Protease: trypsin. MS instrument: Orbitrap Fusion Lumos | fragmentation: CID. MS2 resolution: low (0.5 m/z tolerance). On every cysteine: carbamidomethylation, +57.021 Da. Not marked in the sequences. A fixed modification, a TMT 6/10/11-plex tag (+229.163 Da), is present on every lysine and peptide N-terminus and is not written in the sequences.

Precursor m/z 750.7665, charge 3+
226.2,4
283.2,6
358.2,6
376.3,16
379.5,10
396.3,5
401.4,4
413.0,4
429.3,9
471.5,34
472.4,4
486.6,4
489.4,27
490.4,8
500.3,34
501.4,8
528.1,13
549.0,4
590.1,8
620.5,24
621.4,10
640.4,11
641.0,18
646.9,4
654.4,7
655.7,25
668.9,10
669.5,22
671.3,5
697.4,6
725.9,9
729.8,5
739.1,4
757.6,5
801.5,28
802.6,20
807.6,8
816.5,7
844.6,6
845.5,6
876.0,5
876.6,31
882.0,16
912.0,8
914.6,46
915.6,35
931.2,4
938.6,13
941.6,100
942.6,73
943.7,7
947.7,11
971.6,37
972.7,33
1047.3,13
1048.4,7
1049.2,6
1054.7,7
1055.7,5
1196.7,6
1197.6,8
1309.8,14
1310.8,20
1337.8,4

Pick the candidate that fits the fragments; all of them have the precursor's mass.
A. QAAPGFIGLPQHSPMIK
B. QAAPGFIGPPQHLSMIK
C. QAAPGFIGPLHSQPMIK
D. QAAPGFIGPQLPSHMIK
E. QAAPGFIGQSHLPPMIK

D, sequence QAAPGFIGPQLPSHMIK. Match counts for b and y ions: 17 for A, 14 for B, 15 for C, 23 for D and 14 for E.

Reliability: 99%
Peak assignments:
  358.2 b1+
  376.3 y1+
  379.5 y4++
  429.3 b2+
  471.5 y6++
  489.4 y2+
  490.4 y2+ 13C
  500.3 b3+
  501.4 b3+ 13C
  528.1 y7++
  590.1 b10-H2O++
  620.5 y3+
  621.4 y3+ 13C
  640.4 y9++
  654.4 b5+
  655.7 b11++
  668.9 y10++
  725.9 y11++
  757.6 y4+
  801.5 b6+
  844.6 y5+
  876.0 y14++
  914.6 b7+
  915.6 b7+ 13C
  941.6 y6+
  942.6 y6+ 13C
  971.6 b8+
  1054.7 y7+
  1055.7 y7+ 13C
  1196.7 b10+
  1309.8 b11+